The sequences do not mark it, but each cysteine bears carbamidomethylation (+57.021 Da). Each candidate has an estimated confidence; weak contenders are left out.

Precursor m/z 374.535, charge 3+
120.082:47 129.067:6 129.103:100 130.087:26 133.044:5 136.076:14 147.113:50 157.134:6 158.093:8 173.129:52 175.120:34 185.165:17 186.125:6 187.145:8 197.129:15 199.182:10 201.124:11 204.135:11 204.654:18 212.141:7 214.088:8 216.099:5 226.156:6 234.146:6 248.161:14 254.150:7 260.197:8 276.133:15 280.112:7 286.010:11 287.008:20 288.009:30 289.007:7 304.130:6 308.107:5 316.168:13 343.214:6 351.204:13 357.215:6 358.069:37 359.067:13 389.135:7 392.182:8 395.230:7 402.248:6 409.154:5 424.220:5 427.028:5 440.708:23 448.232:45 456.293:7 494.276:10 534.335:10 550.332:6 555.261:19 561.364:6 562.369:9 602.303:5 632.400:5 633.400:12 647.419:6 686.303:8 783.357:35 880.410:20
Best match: IKPPMCFTK
Posterior probability: 99%
Mods: only the fixed ones; Elemental formula: C51H84N12O12S2; Share of listed intensity explained: 39%; Precursor neutral mass: 1120.583 Da; Order not fixed by the main ion series: I1-K2
Fragment assignments:
immonium F	120.082
y1-H2O	129.103
y1-NH3	130.087
immonium C(cam)	133.044
y1	147.113
y2	248.161
internal PMC	389.135
y6 2+	392.182
y3	395.230
internal CFT	409.154
y7 2+	440.708
y4	555.261
y5	686.303
y6	783.357
y7	880.410

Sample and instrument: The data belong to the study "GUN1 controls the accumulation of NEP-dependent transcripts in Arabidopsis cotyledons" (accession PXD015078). The sample material stems from Arabidopsis thaliana. Soluble proteins from ground 6 DAS seedlings in HEPES buffer, short SDS-PAGE, in-gel trypsin digestion; nanoLC on a 40 cm C18 column, 60 min gradient, Q Exactive HF DDA (top 30). Conditions of this sample: strain: Col-0; genotype: wild type; material: seedlings (cotyledons); treatment: none (no lincomycin); time: 6 days after sowing; extract: soluble protein fraction. Proteolysis: trypsin.